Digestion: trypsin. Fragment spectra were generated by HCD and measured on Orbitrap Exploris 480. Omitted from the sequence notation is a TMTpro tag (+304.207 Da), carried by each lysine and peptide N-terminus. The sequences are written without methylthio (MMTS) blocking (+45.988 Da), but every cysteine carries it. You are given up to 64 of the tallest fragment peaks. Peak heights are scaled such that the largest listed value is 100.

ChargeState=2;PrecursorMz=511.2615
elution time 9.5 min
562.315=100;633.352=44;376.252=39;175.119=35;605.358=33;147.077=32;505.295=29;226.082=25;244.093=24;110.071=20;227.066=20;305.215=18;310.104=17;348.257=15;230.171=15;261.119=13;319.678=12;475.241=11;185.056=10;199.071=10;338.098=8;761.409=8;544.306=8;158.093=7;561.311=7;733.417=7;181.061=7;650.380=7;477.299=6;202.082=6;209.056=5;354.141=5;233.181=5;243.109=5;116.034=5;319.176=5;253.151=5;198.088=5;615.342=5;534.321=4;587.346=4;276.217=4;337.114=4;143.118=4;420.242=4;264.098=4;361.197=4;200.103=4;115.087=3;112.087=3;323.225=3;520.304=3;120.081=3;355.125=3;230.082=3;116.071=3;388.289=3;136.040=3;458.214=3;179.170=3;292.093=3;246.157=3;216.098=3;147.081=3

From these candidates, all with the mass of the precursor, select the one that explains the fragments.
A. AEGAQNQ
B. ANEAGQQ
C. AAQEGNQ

(A)

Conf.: confident, 98%
Labelled peaks:
y1	147.077
internal AQ	200.103
y2-H2O	243.109
y2-NH3	244.093
y2	261.119
whole tag	305.215
a1	348.257
b1	376.252
a2	477.299
b2	505.295
a3	534.321
b3-H2O	544.306
b3	562.315
a4	605.358
b4-H2O	615.342
b4	633.352
a5	733.417
b5	761.409